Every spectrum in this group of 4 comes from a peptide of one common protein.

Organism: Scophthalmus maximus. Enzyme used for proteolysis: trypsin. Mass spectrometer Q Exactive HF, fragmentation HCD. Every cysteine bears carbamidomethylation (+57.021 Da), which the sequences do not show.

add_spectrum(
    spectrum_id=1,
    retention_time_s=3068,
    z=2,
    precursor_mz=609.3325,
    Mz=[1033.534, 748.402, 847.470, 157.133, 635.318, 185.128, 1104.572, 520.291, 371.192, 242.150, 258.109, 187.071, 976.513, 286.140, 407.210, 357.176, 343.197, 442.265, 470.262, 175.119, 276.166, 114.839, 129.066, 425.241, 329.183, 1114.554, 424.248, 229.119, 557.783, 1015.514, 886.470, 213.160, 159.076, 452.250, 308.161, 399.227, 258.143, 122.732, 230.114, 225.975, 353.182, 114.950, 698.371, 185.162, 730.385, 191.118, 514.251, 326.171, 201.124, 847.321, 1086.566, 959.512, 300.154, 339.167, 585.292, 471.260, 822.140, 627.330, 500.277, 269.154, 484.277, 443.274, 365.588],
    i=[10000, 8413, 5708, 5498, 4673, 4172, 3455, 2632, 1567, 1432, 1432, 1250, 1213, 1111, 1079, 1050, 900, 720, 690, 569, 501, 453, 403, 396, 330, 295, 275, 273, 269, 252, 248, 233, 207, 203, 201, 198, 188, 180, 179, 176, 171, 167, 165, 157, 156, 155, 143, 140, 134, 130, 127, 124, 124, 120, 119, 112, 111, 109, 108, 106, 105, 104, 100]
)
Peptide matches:
* LAGEVLDIMTR	99%
Peak assignments:
| m/z | ion |
|---|---|
| 175.119 | y1 |
| 276.166 | y2 |
| 407.210 | y3 |
| 520.291 | y4 |
| 635.318 | y5 |
| 748.402 | y6 |
| 847.470 | y7 |
| 976.513 | y8 |
| 1033.534 | y9 |
| 1104.572 | y10 |
| 185.128 | b2 |
| 242.150 | b3 |
| 371.192 | b4 |
| 470.262 | b5 |
| 698.371 | b7 |
| 730.385 | y6-H2O |
| 1086.566 | y10-H2O |
| 353.182 | b4-H2O |
| 452.250 | b5-H2O |
| 157.133 | a2 |
| 343.197 | a4 |
| 442.265 | a5 |
| 129.066 | int AG |
| 159.076 | int GE-CO |
| 187.071 | int GE |
| 201.124 | int EV-CO |
| 213.160 | int VL |
| 229.119 | int EV |
| 258.109 | int AGE |
| 286.140 | int GEV |
| 357.176 | int AGEV |
| 399.227 | int GEVL |

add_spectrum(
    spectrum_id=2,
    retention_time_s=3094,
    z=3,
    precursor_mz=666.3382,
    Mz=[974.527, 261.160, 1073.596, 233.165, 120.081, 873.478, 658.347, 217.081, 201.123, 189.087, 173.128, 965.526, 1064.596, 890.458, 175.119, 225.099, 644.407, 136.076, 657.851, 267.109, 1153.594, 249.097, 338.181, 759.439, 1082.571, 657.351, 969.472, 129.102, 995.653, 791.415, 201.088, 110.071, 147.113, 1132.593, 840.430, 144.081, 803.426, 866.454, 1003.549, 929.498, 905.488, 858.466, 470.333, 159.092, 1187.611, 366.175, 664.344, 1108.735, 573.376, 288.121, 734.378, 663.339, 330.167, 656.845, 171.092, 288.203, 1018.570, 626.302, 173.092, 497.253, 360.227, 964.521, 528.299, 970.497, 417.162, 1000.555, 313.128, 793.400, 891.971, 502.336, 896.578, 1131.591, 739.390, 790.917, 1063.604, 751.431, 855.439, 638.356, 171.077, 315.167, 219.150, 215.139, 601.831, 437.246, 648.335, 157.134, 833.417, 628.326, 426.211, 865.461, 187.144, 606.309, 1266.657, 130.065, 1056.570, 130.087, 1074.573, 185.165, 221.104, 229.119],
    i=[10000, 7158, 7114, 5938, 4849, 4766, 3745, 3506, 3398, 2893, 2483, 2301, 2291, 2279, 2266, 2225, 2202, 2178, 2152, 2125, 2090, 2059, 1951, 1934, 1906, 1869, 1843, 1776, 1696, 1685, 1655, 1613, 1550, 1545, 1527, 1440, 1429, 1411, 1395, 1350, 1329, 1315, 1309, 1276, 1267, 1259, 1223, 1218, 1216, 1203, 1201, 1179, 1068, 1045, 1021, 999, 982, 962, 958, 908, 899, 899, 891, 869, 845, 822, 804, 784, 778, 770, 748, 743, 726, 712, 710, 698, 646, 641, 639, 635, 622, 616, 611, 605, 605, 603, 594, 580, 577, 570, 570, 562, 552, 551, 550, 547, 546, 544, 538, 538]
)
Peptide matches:
* SEAEISNIALETLEGHQR	99%
Peak assignments:
| m/z | ion |
|---|---|
| 175.119 | y1 |
| 497.253 | y4 |
| 626.302 | y5 |
| 739.390 | y6 |
| 840.430 | y7 |
| 969.472 | y8 |
| 1082.571 | y9 |
| 1153.594 | y10 |
| 1266.657 | y11 |
| 734.378 | y13^2 |
| 790.917 | y14^2 |
| 855.439 | y15^2 |
| 217.081 | b2 |
| 288.121 | b3 |
| 417.162 | b4 |
| 189.087 | a2 |
| 110.071 | immonium H |

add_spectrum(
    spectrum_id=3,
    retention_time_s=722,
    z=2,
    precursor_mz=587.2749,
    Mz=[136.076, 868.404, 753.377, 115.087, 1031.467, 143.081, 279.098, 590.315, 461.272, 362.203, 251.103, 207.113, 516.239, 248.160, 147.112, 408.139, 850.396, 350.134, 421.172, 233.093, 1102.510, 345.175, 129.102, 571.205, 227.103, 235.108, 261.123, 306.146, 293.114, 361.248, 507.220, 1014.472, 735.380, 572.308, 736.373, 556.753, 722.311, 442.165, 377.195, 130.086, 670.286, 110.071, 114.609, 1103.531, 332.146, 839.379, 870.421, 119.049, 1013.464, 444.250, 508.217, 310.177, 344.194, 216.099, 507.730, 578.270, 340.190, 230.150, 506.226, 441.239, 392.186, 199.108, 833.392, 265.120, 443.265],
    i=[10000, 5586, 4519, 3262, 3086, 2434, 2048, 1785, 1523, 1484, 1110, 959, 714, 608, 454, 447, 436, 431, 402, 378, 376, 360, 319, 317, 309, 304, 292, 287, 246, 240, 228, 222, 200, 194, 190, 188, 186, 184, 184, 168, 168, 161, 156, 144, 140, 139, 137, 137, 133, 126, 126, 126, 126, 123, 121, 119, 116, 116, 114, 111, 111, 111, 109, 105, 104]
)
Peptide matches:
* AAYDYEVNTK	99%
Peak assignments:
| m/z | ion |
|---|---|
| 147.112 | y1 |
| 248.160 | y2 |
| 362.203 | y3 |
| 461.272 | y4 |
| 590.315 | y5 |
| 753.377 | y6 |
| 377.195 | y6^2 |
| 868.404 | y7 |
| 1031.467 | y8 |
| 516.239 | y8^2 |
| 1102.510 | y9 |
| 143.081 | b2 |
| 306.146 | b3 |
| 421.172 | b4 |
| 129.102 | y1-H2O |
| 130.086 | y1-NH3 |
| 230.150 | y2-H2O |
| 344.194 | y3-H2O |
| 345.175 | y3-NH3 |
| 443.265 | y4-H2O |
| 444.250 | y4-NH3 |
| 572.308 | y5-H2O |
| 850.396 | y7-H2O |
| 1013.464 | y8-H2O |
| 507.730 | y8-NH3^2 |
| 115.087 | a2 |
| 578.270 | parent-H2O^2 |
| 207.113 | int AY-CO |
| 216.099 | int NT |
| 235.108 | int AY |
| 251.103 | int YD-CO |
| 265.120 | int YE-CO |
| 279.098 | int YD |
| 293.114 | int YE |
| 350.134 | int AYD |
| 408.139 | int DYE |
| 506.226 | int YEVN |
| 571.205 | int YDYE |
| 136.076 | immonium Y |

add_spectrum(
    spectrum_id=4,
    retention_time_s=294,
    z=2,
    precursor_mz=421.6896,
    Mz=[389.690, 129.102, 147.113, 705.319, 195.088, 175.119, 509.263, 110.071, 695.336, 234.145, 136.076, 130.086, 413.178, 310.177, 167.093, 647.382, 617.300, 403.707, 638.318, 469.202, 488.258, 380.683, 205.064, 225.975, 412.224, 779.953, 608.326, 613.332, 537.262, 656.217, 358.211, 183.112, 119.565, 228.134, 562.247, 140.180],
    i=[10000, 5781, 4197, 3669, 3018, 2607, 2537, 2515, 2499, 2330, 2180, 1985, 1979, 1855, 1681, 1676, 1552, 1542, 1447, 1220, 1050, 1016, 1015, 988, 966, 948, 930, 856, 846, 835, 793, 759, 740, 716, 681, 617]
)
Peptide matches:
* M[+15.9949]GEAQYK	99%
Peak assignments:
| m/z | ion |
|---|---|
| 147.113 | y1 |
| 310.177 | y2 |
| 509.263 | y4 |
| 638.318 | y5 |
| 695.336 | y6 |
| 205.064 | b2 |
| 129.102 | y1-H2O |
| 130.086 | y1-NH3 |
| 469.202 | b5-CH4SO |
| 389.690 | parent-CH4SO^2 |
| 413.178 | parent-NH3^2 |
| 136.076 | immonium Y |

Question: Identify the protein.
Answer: Flotillin (flot1b, A0A8D3CFD5).

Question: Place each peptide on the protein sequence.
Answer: SEAEISNIALETLEGHQR (92-109), MGEAQYK (178-184), AAYDYEVNTK (221-230), LAGEVLDIMTR (390-400).

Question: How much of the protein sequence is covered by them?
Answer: Covered: 46 of 440 residues = 10%.